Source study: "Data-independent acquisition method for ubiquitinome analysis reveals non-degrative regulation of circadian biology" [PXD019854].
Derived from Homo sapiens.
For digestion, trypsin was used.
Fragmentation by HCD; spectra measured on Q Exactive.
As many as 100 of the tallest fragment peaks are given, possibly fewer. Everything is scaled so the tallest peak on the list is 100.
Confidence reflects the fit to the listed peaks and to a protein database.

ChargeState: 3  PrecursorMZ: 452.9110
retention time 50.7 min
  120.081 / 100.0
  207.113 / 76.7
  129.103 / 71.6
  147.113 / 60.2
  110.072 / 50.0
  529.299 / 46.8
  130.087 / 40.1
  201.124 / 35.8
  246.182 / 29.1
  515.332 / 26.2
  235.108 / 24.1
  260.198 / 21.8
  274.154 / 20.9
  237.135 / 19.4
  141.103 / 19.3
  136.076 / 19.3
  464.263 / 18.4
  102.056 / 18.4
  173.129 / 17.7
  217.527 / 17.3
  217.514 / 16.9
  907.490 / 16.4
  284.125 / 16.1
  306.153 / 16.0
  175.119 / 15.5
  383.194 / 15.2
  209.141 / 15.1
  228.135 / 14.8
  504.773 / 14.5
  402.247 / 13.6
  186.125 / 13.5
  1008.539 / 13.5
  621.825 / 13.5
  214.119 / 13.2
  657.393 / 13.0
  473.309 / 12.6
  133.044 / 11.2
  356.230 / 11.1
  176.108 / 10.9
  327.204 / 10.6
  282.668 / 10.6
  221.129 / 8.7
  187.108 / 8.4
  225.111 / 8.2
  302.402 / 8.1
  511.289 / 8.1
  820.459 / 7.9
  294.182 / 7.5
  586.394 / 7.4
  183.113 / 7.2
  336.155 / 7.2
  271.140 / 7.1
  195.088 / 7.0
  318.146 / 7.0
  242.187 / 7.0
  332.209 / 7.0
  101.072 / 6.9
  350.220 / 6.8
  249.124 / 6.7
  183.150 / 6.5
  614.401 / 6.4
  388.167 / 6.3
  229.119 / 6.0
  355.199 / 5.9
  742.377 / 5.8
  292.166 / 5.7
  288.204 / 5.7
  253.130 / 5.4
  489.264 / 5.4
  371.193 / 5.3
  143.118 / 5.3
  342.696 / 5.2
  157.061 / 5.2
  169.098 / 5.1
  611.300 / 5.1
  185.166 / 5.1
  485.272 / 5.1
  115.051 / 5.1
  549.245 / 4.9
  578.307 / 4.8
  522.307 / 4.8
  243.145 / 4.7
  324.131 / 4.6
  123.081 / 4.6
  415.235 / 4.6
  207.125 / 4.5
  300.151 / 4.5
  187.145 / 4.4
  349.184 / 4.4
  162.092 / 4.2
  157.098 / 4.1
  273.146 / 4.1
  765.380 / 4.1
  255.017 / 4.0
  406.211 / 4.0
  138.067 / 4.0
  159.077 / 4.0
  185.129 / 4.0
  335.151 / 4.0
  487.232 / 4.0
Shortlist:
#1 HVINM(+15.99)C(+57.02)LNVIK | confident
Mods: oxidation on M5 and carbamidomethylation on C6 | Explained intensity: 29% | Cleavages seen: 8 of 10 | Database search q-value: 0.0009 | Protein: COP9 signalosome complex subunit 1 (GPS1, Q13098) | Species: Homo sapiens
Fragment annotation:
mz,ion
110.07,imm. H
129.10,y1-18
130.09,y1-17
133.04,imm. C(cam)
147.11,y1
209.14,a2
237.14,b2
242.19,y2-18
260.20,y2
306.15,b5^2
327.20,int(VIN)
332.21,b3-18
350.22,b3
388.17,int(C(+57.02)LN)
464.26,b4
473.31,y4
487.23,int(C(+57.02)LNV)
586.39,y5
611.30,b5